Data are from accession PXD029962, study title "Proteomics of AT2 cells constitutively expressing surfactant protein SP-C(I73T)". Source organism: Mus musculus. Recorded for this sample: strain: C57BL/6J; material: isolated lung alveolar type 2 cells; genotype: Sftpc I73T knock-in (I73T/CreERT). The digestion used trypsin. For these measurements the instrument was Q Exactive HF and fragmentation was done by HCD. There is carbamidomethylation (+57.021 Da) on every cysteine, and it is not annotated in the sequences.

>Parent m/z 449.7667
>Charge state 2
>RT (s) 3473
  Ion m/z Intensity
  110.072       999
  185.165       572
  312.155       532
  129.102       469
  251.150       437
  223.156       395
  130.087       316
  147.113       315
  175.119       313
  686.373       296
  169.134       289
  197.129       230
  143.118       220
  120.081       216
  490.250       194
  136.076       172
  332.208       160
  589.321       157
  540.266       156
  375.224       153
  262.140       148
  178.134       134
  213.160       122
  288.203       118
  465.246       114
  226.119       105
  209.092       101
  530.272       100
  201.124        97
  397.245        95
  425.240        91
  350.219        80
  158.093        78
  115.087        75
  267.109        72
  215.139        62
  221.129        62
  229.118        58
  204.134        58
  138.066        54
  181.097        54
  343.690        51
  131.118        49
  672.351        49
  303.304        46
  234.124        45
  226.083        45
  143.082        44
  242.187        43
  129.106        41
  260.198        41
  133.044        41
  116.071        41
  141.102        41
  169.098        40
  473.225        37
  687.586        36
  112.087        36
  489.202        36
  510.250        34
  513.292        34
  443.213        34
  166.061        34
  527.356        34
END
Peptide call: VLPVDLDK (high)
Formula: C41H71N9O13; Monoisotopic mass: 897.5171 Da; Share of listed intensity explained: 39%; Bonds covered: 6 of 7; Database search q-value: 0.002; Protein's organism: Mus musculus; Measured neutral mass: 897.519 Da; Order taken from the database: V1-L2
Marked peaks: {"129.102": "y1-H2O", "130.087": "y1-NH3", "147.113": "y1", "185.165": "a2", "213.160": "b2", "262.140": "y2", "312.155": "int. PVD", "343.690": "y6++", "375.224": "y3", "425.240": "int. LPVD", "443.213": "int. VDLD", "473.225": "y4-NH3", "490.250": "y4", "540.266": "int. PVDLD", "589.321": "y5", "686.373": "y6"}